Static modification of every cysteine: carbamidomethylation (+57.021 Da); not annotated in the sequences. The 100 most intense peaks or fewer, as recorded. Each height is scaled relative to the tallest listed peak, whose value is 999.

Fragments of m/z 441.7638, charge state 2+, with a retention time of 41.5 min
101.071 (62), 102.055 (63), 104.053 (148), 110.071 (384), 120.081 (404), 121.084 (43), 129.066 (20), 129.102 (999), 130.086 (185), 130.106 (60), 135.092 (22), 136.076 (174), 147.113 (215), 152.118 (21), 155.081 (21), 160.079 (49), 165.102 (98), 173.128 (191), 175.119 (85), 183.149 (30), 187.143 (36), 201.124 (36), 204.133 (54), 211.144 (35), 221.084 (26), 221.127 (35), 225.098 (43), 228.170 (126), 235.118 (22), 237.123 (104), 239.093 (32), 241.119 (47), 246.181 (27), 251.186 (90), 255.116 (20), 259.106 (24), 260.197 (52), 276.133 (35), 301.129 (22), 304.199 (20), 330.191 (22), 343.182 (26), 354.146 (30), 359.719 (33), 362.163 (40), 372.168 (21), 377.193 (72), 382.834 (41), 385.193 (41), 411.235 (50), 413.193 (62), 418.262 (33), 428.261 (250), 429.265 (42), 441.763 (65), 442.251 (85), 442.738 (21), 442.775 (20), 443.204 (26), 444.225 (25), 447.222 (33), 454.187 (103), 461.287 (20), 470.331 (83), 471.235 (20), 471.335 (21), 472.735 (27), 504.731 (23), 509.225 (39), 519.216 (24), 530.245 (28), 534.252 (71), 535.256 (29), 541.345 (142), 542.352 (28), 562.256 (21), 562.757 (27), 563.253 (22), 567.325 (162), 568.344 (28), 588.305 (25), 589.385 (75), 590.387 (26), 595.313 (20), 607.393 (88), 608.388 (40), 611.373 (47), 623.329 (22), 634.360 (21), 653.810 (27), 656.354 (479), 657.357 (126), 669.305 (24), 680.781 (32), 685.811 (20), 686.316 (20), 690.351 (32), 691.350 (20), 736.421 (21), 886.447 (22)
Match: FQHPILK, highly likely
Theoretical neutral mass: 881.5123 Da; Intensity explained: 39%; Bond coverage: 4 of 6; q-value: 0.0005
Explained peaks: 101.07 is imm. Q | 110.07 is imm. H | 120.08 is imm. F | 121.08 is imm. F isotope | 129.10 is y1-H2O | 130.09 is y1-NH3 | 130.11 is y1-H2O isotope | 147.11 is y1 | 259.11 is b2-NH3 | 260.20 is y2 | 276.13 is b2 | 304.20 is y5^2 | 359.72 is y6-NH3^2 | 413.19 is b3 | 441.76 is parent^2 | 461.29 is int HPIL | 470.33 is y4 | 471.34 is y4 isotope | 607.39 is y5 | 623.33 is b5

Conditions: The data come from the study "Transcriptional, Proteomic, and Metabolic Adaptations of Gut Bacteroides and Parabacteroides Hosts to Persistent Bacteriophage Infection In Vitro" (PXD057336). For digestion, trypsin was used. Run on Orbitrap Exploris 480, fragmented with HCD.